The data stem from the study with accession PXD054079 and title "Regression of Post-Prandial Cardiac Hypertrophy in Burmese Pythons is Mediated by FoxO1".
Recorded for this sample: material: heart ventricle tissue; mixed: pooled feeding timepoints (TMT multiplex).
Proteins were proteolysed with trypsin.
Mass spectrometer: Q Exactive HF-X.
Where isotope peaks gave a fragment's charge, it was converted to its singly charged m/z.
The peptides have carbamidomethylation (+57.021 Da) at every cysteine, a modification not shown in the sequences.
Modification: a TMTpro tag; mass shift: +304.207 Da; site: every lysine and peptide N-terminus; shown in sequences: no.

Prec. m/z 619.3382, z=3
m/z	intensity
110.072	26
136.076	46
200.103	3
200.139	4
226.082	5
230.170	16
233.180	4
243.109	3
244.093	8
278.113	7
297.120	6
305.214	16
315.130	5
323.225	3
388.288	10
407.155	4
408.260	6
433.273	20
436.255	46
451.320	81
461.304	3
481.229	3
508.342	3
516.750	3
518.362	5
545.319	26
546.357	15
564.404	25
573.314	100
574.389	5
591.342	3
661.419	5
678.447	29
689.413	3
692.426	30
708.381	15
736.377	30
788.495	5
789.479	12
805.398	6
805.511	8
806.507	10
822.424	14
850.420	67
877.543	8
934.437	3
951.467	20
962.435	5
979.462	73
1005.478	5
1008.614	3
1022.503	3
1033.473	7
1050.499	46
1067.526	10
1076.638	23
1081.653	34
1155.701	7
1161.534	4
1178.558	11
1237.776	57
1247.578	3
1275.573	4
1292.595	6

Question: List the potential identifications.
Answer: MHYNEAQNIK
Match confidence: almost certain
Next best: none in contention

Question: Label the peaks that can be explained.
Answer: {"110.07": "imm. H", "136.08": "imm. Y", "200.10": "int(AQ)", "226.08": "int(NE-H2O)", "243.11": "int(QN)", "244.09": "int(NE)", "278.11": "int(YN)", "297.12": "int(NEA-H2O)", "305.21": "tag ion", "315.13": "int(NEA)", "407.16": "int(YNE)", "408.26": "a1", "436.26": "b1", "451.32": "y1", "481.23": "b5-H2O^2", "516.75": "b6-H2O^2", "545.32": "a2", "564.40": "y2", "573.31": "b2", "661.42": "y3-NH3", "678.45": "y3", "708.38": "a3", "736.38": "b3", "788.50": "y4-H2O", "789.48": "y4-NH3", "806.51": "y4", "822.42": "a4", "850.42": "b4", "877.54": "y5", "951.47": "a5", "962.44": "b5-NH3", "979.46": "b5", "1022.50": "a6", "1033.47": "b6-NH3", "1050.50": "b6", "1161.53": "b7-NH3", "1178.56": "b7", "1275.57": "b8-NH3", "1292.60": "b8"}

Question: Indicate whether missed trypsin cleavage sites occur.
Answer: No missed cleavages.

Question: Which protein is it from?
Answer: Protein phosphatase inhibitor 2 (PPP1R2, A0A9F2RAF8), residues 68 to 77.

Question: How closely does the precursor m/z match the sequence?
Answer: The m/z should be 619.3375 in theory, so the error is +1.1 ppm.

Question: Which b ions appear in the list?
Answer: b1, b2, b3, b4, b5, b6, b7 and b8.